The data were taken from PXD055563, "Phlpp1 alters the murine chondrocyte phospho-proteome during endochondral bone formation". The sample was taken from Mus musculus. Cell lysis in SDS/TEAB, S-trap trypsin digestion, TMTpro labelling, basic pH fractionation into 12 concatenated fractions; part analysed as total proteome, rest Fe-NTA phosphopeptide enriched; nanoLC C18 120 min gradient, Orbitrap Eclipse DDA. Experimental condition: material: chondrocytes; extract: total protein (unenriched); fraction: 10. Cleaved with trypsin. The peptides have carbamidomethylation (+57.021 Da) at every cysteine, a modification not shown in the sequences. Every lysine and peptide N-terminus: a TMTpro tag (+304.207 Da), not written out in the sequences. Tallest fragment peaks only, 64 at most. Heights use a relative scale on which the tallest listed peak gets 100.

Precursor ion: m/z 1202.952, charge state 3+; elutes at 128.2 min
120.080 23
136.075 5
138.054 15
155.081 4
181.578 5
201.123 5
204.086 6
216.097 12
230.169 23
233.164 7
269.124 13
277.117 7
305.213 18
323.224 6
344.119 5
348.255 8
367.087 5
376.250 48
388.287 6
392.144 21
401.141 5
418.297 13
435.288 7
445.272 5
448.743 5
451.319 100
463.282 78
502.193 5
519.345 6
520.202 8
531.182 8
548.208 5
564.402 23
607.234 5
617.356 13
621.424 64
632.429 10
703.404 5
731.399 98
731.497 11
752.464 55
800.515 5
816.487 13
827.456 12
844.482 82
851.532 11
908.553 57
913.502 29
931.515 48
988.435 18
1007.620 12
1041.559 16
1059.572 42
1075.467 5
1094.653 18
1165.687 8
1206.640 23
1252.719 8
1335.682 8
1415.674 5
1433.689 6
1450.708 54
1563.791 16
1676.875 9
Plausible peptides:
- ASPGNLSQFEDILFGNNDMSASVGVMGIK [confident]
Chemical formula: C145[13C]14H254N36[15N]4O50S2
Intensity explained: 86%
Bonds covered: 22 of 28
Protein match: DNA mismatch repair protein Msh2 (Msh2, P43247)
Protein positions: 123-151
Organism: Mus musculus
Order not shown by the fragments: P3-G4, F14-M19
Annotated peaks:
120.080 23 immonium F
136.075 5 ?
138.054 15 ?
155.081 4 int. PG
181.578 5 ?
201.123 5 int. LS
204.086 6 ?
216.097 12 int. SQ
230.169 23 ?
233.164 7 ?
269.124 13 int. PGN
277.117 7 int. FE
305.213 18 whole tag
323.224 6 ?
344.119 5 int. NND
348.255 8 a1+
367.087 5 ?
376.250 48 b1+
388.287 6 ?
392.144 21 int. FED
401.141 5 int. GNND
418.297 13 ?
435.288 7 a2+
445.272 5 b2-H2O+
448.743 5 ?
451.319 100 y1+
463.282 78 b2+
502.193 5 ?
519.345 6 ?
520.202 8 int. QFED
531.182 8 ?
548.208 5 ?
564.402 23 y2+
607.234 5 ?
617.356 13 b4+
621.424 64 y3+
632.429 10 ?
703.404 5 a5+
731.399 98 b5+
731.497 11 ?
752.464 55 y4+
800.515 5 ?
816.487 13 a6+
827.456 12 b6-NH3+
844.482 82 b6+
851.532 11 y5+
908.553 57 y6+
913.502 29 b7-H2O+
931.515 48 b7+
988.435 18 ?
1007.620 12 y7+
1041.559 16 b8-H2O+
1059.572 42 b8+
1075.467 5 ?
1094.653 18 y8+
1165.687 8 y9+
1206.640 23 b9+
1252.719 8 y10+
1335.682 8 b10+
1415.674 5 ?
1433.689 6 b11-NH3+
1450.708 54 b11+
1563.791 16 b12+
1676.875 9 b13+